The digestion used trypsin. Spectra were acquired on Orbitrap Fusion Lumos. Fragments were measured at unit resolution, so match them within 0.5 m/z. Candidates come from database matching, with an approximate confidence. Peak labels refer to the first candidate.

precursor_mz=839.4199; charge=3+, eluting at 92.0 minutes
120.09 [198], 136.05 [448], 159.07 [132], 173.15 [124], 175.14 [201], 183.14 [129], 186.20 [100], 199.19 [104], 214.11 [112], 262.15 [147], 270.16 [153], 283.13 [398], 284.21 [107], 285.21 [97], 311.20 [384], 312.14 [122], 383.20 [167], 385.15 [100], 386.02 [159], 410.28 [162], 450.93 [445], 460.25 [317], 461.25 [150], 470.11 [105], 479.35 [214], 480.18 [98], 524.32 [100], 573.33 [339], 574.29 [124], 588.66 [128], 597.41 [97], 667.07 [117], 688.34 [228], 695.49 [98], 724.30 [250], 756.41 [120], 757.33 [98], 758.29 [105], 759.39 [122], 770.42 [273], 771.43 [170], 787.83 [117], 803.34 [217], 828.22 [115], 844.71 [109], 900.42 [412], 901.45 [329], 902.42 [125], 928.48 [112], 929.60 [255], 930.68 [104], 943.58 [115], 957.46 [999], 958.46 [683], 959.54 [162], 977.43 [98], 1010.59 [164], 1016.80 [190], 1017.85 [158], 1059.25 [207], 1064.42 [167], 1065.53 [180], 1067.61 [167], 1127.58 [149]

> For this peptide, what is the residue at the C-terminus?
Arginine (R)

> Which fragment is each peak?
175.14 -> y1, 460.25 -> y4, 573.33 -> y5, 688.34 -> y6, 803.34 -> y7, 900.42 -> y8, 450.93 -> y8++, 957.46 -> y9, 479.35 -> y9++, 1127.58 -> y11, 770.42 -> y15++, 311.20 -> b2, 410.28 -> b3, 977.43 -> b8, 1064.42 -> b9, 695.49 -> b12++, 283.13 -> a2, 120.09 -> imm. F, 136.05 -> imm. Y, 574.29 -> y5 M+1, 958.46 -> y9 M+1

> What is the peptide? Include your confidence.
YFVLM[Oxidation]GHLSPLDGIGPDDIGLDR, 99%

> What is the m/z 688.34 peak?
Assignment for m/z 688.34: y6, i.e. the last 6 residues (DIGLDR), charge 1+.